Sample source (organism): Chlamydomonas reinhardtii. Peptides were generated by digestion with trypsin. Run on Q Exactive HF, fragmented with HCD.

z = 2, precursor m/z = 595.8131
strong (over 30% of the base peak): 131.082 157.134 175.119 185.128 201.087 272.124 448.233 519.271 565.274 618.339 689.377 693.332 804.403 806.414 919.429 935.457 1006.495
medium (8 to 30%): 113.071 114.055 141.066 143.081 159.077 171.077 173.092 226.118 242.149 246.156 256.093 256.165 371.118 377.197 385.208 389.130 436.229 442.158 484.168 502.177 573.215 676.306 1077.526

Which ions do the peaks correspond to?
143.081 int AA | 157.134 a2 | 173.092 int AE-CO | 175.119 y1 | 185.128 b2 | 201.087 int AE | 242.149 int LQ | 256.165 b3 | 272.124 int AAE | 385.208 b4 | 436.229 y3 | 565.274 y4 | 676.306 y5-NH3 | 693.332 y5 | 806.414 y6 | 935.457 y7 | 1006.495 y8 | 1077.526 y9

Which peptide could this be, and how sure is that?
LAAELQEFNR
Posterior probability: 0.99
Also possible: none close

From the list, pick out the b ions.
b2, b3 and b4.